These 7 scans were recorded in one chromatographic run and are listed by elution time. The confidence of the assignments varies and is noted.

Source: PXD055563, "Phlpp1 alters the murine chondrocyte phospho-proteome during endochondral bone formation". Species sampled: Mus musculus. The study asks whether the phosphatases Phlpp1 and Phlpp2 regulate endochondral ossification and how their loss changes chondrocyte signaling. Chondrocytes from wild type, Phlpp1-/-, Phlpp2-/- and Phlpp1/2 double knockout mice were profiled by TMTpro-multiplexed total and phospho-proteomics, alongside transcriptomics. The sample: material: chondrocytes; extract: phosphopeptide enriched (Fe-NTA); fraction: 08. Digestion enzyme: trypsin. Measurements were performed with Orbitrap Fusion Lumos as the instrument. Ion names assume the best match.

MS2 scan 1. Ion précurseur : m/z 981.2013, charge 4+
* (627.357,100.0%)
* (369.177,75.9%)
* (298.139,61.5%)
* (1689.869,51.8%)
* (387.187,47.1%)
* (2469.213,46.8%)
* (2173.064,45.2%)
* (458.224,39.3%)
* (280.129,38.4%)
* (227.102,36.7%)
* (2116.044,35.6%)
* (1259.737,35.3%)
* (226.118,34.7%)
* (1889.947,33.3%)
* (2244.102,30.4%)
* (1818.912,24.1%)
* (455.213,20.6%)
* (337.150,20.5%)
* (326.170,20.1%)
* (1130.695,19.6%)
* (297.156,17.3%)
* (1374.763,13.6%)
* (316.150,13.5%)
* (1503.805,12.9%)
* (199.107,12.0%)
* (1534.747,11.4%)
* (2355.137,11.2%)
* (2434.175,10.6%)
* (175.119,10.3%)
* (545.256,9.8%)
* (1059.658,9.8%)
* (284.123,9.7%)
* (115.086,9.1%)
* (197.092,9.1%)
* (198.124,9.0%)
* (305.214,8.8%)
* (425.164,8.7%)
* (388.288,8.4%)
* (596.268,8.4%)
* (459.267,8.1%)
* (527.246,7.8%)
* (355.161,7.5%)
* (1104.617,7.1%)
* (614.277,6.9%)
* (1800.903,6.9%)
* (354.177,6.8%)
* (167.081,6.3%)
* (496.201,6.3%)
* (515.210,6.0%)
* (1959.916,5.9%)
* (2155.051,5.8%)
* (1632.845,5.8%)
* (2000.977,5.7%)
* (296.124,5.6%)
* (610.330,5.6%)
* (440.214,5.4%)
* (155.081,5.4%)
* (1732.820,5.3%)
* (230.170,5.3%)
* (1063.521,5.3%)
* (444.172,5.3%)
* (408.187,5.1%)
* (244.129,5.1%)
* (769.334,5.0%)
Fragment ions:
* 175.119 = y1 +R
* 459.267 = y4 +GVQ
* 627.357 = y6 +PA
* 1059.658 = y7 +K[+304.2071]
* 1130.695 = y8 +A
* 1259.737 = y9 +E
* 1374.763 = y10 +D
* 1503.805 = y11 +E
* 1632.845 = y12 +E
* 1689.869 = y13 +G
* 1818.912 = y14 +E
* 1889.947 = y15 +A
* 2116.044 = y17 +PE
* 2173.064 = y18 +G
* 2244.102 = y19 +A
* 2469.213 = y21 +PQ
* 316.150 = b3 +[+42.0106]-ATT
* 387.187 = b4 +A
* 458.224 = b5 +A
* 545.256 = b6 +S
* 610.330 = y6-NH3
* 1800.903 = y14-H2O
* 2000.977 = y16-H2O
* 2155.051 = y18-H2O
* 2355.137 = y20-NH3
* 197.092 = b2-H2O
* 298.139 = b3-H2O
* 369.177 = b4-H2O
* 440.214 = b5-H2O
* 527.246 = b6-H2O
* 614.277 = b7-H2O
* 155.081 = internal GP
* 198.124 = internal PQ-CO
* 199.107 = internal EP-CO
* 226.118 = internal PQ
* 227.102 = internal EP
* 244.129 = internal TAA
* 284.123 = internal GPE
* 297.156 = internal PQA
* 326.170 = internal PEV
* 337.150 = internal EPQ-H2O
* 354.177 = internal PQAG
* 355.161 = internal EPQ
* 455.213 = internal EPEV
* 305.214 = cleaved tag
Suggested sequence: [+42.0106]-ATTAASSAS[+79.9663]EPEVEPQAGPEAEGEEDEAK[+304.2071]PAGVQR
Estimated probability: 75%
Also possible: [+42.0106]-ATTAASS[+79.9663]ASEPEVEPQAGPEAEGEEDEAK[+304.2071]PAGVQR, 25%
Taxon: Mus musculus

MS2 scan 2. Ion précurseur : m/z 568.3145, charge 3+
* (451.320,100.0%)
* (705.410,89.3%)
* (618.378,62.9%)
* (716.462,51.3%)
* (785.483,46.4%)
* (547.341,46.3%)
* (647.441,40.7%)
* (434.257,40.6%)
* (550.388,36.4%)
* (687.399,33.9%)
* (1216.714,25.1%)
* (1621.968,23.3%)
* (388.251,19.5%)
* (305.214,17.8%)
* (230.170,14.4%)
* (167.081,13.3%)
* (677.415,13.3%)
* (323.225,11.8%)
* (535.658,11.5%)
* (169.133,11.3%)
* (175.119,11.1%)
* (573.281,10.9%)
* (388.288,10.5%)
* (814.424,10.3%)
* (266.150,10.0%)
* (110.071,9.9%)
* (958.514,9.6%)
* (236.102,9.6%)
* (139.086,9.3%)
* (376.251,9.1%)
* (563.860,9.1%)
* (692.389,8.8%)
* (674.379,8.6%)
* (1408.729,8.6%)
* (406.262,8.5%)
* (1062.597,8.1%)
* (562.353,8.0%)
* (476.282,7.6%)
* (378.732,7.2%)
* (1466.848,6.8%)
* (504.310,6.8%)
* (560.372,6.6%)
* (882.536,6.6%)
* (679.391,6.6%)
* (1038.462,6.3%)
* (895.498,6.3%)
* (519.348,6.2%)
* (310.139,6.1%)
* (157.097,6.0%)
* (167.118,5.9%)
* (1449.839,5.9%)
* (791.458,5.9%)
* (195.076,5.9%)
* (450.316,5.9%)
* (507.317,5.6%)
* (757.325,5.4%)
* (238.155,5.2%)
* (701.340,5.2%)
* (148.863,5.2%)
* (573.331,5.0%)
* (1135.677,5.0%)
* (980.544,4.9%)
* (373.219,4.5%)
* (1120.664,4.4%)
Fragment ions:
* 451.320 = y1 +K[+304.2071]
* 550.388 = y2 +V
* 647.441 = y3 +P
* 434.257 = b1 +[+304.2071]-E
* 547.341 = b2 +I
* 618.378 = b3 +A
* 705.410 = b4 +S
* 716.462 = y4-H3PO4
* 687.399 = b4-H2O
* 958.514 = b7-H3PO4
* 406.262 = a1
* 519.348 = a2
* 677.415 = a4
* 535.658 = prec-H3PO4+++
* 305.214 = cleaved tag
Suggested sequence: [+304.2071]-EIASPSS[+79.9663]PVK[+304.2071]
Estimated probability: 80%
Also possible: [+304.2071]-EIASPS[+79.9663]SPVK[+304.2071], 15%
Taxon: Mus musculus

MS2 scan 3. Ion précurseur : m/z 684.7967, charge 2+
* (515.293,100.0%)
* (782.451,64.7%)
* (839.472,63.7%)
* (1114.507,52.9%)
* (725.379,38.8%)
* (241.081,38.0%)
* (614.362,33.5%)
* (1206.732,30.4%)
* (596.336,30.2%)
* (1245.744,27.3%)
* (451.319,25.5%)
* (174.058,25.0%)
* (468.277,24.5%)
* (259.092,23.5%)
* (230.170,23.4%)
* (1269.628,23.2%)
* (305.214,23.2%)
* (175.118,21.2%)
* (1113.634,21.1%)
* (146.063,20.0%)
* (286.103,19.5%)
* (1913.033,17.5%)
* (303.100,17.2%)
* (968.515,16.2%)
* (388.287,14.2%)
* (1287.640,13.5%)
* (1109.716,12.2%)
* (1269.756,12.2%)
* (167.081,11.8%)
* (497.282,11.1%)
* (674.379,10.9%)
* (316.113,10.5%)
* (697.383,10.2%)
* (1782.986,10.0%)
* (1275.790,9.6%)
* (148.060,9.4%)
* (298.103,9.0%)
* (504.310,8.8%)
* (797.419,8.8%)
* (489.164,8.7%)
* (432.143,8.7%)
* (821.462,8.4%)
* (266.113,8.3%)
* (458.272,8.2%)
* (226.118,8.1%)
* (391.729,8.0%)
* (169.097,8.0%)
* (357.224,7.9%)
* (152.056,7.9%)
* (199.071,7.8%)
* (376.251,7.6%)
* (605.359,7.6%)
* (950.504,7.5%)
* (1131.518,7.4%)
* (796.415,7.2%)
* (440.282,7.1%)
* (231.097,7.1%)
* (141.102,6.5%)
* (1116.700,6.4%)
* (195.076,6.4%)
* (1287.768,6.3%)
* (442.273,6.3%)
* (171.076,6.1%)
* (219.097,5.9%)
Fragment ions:
* 175.118 = y1 +R
* 174.058 = b1 +[+42.0106]-M
* 303.100 = b2 +E
* 432.143 = b3 +E
* 489.164 = b4 +G
* 357.224 = y3-H3PO4
* 458.272 = y4-H3PO4
* 515.293 = y5-H3PO4
* 614.362 = y6-H3PO4
* 782.451 = y8-H3PO4
* 391.729 = y8-H3PO4++
* 839.472 = y9-H3PO4
* 968.515 = y10-H3PO4
* 146.063 = a1
* 226.118 = internal GPA
* 298.103 = internal EEG-H2O
* 316.113 = internal EEG
Suggested sequence: [+42.0106]-MEEGPAVGTLS[+79.9663]R
Estimated probability: 90%
Also possible: [+42.0106]-MEEGPAVGT[+79.9663]LSR, 10%
Bond coverage: 5 of 11 | Taxon: Mus musculus

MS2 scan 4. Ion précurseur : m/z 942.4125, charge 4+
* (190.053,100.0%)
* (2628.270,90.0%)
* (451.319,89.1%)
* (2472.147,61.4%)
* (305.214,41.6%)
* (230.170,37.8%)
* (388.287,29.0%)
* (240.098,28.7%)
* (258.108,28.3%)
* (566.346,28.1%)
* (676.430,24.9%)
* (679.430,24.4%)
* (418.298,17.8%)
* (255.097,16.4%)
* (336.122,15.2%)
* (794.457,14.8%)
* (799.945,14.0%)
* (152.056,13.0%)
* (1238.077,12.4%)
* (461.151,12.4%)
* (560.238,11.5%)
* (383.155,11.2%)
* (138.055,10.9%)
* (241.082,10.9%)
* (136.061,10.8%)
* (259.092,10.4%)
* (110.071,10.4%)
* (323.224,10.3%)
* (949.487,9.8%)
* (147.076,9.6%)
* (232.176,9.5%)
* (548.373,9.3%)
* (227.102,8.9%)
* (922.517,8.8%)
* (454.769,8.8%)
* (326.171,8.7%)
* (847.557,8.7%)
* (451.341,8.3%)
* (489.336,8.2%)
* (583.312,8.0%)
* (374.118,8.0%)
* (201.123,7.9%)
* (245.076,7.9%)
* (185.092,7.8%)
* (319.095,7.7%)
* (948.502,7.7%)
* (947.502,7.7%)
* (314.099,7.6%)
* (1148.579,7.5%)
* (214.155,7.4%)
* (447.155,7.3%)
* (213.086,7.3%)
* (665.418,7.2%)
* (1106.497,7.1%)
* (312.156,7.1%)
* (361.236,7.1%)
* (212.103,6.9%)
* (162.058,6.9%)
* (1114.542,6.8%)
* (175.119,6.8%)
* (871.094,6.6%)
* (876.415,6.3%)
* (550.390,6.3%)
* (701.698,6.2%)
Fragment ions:
* 451.319 = y1 +K[+304.2071]
* 566.346 = y2 +D
* 679.430 = y3 +L
* 794.457 = y4 +D
* 922.517 = y5 +Q
* 799.945 = y8++ +K[+304.2071]ED
* 190.053 = b1 +[+42.0106]-M[+15.9949]
* 319.095 = b2 +E
* 447.155 = b3 +Q
* 560.238 = b4 +L
* 1148.579 = y7-H2O
* 949.487 = y11-H3PO4++
* 255.097 = b2-CH4SO
* 383.155 = b3-CH4SO
* 162.058 = a1
* 240.098 = internal GAE-H2O
* 258.108 = internal GAE
* 374.118 = internal DEE
* 461.151 = internal SDEE
* 110.071 = imm H
* 305.214 = cleaved tag
Suggested sequence: [+42.0106]-M[+15.9949]EQLSDEEIDHGAEEDS[+79.9663]DK[+304.2071]EDQDLDK[+304.2071]
Estimated probability: 65%
Also possible: [+42.0106]-M[+15.9949]EQLS[+79.9663]DEEIDHGAEEDSDK[+304.2071]EDQDLDK[+304.2071], 20%
Taxon: Mus musculus

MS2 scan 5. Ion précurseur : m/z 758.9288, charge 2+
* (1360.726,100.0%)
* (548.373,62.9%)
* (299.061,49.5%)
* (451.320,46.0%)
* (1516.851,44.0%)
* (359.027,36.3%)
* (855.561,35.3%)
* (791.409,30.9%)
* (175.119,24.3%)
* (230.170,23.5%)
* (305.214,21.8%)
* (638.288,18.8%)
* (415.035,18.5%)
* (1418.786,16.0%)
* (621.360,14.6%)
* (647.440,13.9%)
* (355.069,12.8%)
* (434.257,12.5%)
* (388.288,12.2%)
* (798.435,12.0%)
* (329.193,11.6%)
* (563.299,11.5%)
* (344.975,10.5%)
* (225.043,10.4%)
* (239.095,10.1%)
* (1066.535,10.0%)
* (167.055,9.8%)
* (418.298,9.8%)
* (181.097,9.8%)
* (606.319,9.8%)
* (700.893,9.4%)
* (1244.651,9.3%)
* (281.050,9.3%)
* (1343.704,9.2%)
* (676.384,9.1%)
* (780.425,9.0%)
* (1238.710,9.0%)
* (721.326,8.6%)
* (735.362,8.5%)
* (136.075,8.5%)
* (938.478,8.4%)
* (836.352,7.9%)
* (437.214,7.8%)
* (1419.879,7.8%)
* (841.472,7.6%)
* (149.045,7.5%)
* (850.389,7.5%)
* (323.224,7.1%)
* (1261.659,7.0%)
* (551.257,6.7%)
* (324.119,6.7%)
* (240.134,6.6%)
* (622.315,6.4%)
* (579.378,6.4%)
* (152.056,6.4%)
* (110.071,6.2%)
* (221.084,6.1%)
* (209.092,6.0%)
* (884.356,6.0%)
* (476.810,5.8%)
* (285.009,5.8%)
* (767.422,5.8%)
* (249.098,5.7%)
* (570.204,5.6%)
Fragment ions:
* 451.320 = y1 +K[+304.2071]
* 579.378 = y2 +Q
* 841.472 = y4 +DF
* 434.257 = b1 +[+304.2071]-E
* 563.299 = b2 +E
* 676.384 = b3 +L
* 791.409 = b4 +D
* 938.478 = b5 +F
* 1066.535 = b6 +Q
* 1516.851 = prec
* 305.214 = cleaved tag
Suggested sequence: [+304.2071]-EELDFQK[+304.2071]
Estimated probability: 90%
Also possible: n/a
Bond coverage: 6 of 6 | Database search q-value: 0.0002 | Taxon: Mus musculus

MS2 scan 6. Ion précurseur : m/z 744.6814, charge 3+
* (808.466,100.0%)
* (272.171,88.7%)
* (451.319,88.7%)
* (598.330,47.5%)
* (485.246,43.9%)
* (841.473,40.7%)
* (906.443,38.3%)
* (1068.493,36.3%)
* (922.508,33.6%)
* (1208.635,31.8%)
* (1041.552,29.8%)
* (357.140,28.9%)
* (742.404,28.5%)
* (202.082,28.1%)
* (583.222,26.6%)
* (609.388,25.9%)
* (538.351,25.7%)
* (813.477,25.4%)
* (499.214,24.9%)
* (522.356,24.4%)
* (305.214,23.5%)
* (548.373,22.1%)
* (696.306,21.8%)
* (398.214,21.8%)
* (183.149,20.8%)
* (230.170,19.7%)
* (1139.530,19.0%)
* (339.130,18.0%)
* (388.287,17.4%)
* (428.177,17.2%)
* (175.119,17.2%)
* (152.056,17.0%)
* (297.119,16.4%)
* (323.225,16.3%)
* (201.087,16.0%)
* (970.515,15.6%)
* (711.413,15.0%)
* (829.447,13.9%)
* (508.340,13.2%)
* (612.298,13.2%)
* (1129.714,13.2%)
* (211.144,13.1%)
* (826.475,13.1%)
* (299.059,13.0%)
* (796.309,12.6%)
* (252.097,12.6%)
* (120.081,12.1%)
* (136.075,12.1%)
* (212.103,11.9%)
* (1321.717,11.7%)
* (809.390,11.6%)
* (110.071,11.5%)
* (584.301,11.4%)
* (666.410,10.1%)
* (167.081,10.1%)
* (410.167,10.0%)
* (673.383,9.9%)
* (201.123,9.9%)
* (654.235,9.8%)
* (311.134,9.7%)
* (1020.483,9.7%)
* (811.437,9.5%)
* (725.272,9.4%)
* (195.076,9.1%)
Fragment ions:
* 175.119 = y1 +R
* 272.171 = y2 +P
* 583.222 = y5 +SGS[+79.9663]
* 696.306 = y6 +L
* 809.390 = y7 +L
* 906.443 = y8 +P
* 1020.483 = y9 +N
* 201.087 = b2 +[+42.0106]-AS
* 398.214 = y4-H3PO4
* 485.246 = y5-H3PO4
* 598.330 = y6-H3PO4
* 711.413 = y7-H3PO4
* 808.466 = y8-H3PO4
* 922.508 = y9-H3PO4
* 1208.635 = y12-H3PO4
* 1321.717 = y13-H3PO4
* 297.119 = b3-H2O
* 654.235 = b7-NH3
* 725.272 = b8-NH3
* 796.309 = b9-NH3
* 183.149 = internal PL-CO
* 201.123 = internal LS
* 202.082 = internal SN
* 211.144 = internal PL
* 212.103 = internal NP
* 357.140 = internal PGSD
* 428.177 = internal PGSDA
* 499.214 = internal PGSDAA
Suggested sequence: [+42.0106]-ASNPGSDAALGTQNPLLSGS[+79.9663]PR
Estimated probability: 98%
Also possible: n/a
Bond coverage: 8 of 21 | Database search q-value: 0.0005 | Taxon: Mus musculus

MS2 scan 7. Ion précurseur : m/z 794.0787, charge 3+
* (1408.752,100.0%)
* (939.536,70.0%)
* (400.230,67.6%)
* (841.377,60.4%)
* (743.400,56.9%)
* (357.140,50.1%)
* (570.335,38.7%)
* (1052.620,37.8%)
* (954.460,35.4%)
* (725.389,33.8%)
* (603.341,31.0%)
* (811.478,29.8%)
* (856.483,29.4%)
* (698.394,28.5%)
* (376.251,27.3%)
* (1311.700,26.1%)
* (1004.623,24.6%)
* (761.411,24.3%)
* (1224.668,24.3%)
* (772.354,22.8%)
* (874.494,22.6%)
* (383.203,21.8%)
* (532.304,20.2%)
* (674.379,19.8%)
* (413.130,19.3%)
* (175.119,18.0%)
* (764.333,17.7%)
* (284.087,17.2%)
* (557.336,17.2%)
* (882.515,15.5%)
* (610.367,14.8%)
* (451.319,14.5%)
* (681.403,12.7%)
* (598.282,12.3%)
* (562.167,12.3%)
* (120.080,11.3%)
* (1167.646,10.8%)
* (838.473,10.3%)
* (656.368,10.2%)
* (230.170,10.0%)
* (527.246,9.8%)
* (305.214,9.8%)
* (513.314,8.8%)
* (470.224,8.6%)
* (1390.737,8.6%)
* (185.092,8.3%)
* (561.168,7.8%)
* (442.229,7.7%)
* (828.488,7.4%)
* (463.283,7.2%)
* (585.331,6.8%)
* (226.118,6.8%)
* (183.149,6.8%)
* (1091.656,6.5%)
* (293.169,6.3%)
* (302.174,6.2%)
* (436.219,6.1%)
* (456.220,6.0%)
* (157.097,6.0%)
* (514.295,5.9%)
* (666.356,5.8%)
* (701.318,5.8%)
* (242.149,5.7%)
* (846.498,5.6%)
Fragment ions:
* 175.119 = y1 +R
* 400.230 = y3 +PQ
* 513.314 = y4 +L
* 570.335 = y5 +G
* 698.394 = y6 +Q
* 811.478 = y7 +L
* 882.515 = y8 +A
* 939.536 = y9 +G
* 1052.620 = y10 +L
* 1167.646 = y11 +D
* 1224.668 = y12 +G
* 1311.700 = y13 +S
* 1408.752 = y14 +P
* 376.251 = b1 +[+304.2071]-A
* 463.283 = b2 +S
* 701.318 = b4 +S[+79.9663]A
* 772.354 = b5 +A
* 383.203 = y3-NH3
* 1390.737 = y14-H2O
* 532.304 = b3-H3PO4
* 603.341 = b4-H3PO4
* 674.379 = b5-H3PO4
* 841.377 = b6-H2O
* 874.494 = b7-H3PO4
* 954.460 = b7-H2O
* 157.097 = internal PS-CO
* 185.092 = internal PS
* 226.118 = internal PQ
* 242.149 = internal LQ
* 357.140 = internal PSGD
* 470.224 = internal PSGDL
* 527.246 = internal PSGDLG
* 305.214 = cleaved tag
Suggested sequence: [+304.2071]-ASS[+79.9663]AASLPSGDLGALQGLPQR
Estimated probability: 95%
Also possible: n/a
Bond coverage: 17 of 20 | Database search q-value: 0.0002 | Taxon: Mus musculus